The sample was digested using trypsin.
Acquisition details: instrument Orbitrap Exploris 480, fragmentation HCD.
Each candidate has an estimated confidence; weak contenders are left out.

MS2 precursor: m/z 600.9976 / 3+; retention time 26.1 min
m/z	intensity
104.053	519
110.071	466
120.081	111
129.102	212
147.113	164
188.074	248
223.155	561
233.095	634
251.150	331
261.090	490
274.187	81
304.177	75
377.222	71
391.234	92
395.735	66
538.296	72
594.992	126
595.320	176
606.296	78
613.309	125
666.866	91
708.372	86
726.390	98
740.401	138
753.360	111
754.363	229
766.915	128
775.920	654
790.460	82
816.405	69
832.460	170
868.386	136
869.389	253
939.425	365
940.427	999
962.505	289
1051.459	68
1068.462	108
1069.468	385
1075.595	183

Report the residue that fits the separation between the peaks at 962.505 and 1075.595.
For a gap of 113.090, the match is leucine or isoleucine (L/I), with residue mass 113.084.

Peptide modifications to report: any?
No, none.

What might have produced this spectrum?
HIAFGSILGDDRKPFK (prob. 99%)

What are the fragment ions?
y14²⁺	775.920
a2	223.155
imm. H	110.071
b2	251.150
y8	962.505
y1-H2O	129.102
y9	1075.595
p-NH3³⁺	595.320
y15²⁺	832.460
y1	147.113
y13²⁺	740.401
y14-H2O²⁺	766.915
p-H2O³⁺	594.992
b6	613.309
imm. F	120.081
b7	726.390
y3	391.234
y12²⁺	666.866
y6	790.460
b3-H2O	304.177
y9²⁺	538.296
y6²⁺	395.735
Looks chimeric with: MEADFNDMVK (2+), giving b2 261.090, y3 377.222, y6 753.360, y7 868.386, y8 939.425, y9 1068.462